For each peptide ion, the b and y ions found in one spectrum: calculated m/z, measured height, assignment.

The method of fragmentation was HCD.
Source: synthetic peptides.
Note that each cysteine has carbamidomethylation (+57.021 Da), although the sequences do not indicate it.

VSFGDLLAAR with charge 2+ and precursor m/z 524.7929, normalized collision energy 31
949.510;62% = y9
862.478;88% = y8
715.410;100% = y7
658.388;29% = y6
543.361;31% = y5
506.225;2% = b5
475.259;3% = y9^2
431.743;15% = y8^2
430.277;35% = y4
391.198;2% = b4
317.193;25% = y3
246.156;7% = y2
187.108;36% = b2
175.119;8% = y1

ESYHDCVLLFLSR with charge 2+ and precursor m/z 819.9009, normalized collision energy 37
1259.656;16% = y10
1122.598;100% = y9
1007.571;85% = y8
1004.414;9% = b8
891.330;5% = b7
847.540;27% = y7
792.262;8% = b6
748.472;42% = y6
635.388;26% = y5
632.231;11% = b5
630.332;21% = y10^2
522.303;30% = y4
517.204;6% = b4
375.235;18% = y3
262.151;15% = y2
217.082;8% = b2
175.119;37% = y1

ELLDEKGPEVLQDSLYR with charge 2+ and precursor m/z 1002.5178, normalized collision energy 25
1648.818;7% = y14
1533.791;5% = y13
1466.737;12% = b13
1404.748;16% = y12
1276.653;100% = y11
1219.632;38% = y10
1110.568;5% = b10
937.997;8% = y16^2
894.468;15% = y7
881.455;23% = y15^2
824.912;19% = y14^2
785.404;17% = b7
781.384;8% = y6
767.399;62% = y13^2
728.383;11% = b6
702.878;29% = y12^2
653.325;6% = y5
600.288;17% = b5
538.298;25% = y4
471.245;9% = b4
356.218;2% = b3
243.134;7% = b2
175.119;6% = y1